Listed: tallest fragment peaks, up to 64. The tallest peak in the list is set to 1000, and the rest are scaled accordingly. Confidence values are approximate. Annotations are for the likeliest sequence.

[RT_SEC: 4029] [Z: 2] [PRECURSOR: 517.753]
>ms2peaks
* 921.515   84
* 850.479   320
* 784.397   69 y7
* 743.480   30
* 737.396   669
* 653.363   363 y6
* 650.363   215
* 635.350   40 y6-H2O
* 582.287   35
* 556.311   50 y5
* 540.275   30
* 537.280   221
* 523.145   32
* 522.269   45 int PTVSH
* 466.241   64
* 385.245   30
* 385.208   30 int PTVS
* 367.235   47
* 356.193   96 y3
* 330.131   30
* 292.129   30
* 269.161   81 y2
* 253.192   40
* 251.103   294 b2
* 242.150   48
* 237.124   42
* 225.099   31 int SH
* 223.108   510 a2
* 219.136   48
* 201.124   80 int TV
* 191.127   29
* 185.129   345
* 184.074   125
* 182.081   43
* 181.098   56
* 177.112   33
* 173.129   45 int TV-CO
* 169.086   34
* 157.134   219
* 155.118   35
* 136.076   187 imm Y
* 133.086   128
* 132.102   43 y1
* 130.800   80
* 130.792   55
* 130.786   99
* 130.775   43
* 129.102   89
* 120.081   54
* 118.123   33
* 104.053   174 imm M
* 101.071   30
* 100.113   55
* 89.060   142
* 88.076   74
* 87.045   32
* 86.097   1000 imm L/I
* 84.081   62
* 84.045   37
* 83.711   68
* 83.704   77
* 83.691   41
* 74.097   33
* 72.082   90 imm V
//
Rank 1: SYMPTVSHL (0.99)
Mods: none
Calculated mass: 1033.4903 Da
Matched intensity: 44%
Cleavages seen: 6 of 8
Taxon: Homo sapiens
Observed mass: 1033.491 Da
Likely interfering peptide: IAISLAQRY/2 at m/z 517.80, with 182.081 y1; 185.129 b2; 385.245 b4; 466.241 y3; 537.280 y4; 650.363 y5; 737.396 y6; 850.479 y7; 921.515 y8

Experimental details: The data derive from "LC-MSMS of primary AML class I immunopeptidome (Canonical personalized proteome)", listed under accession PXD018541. The sample derives from Homo sapiens. Was there a digestion step? No, the peptides were measured without protease treatment. Data acquired on Q Exactive HF.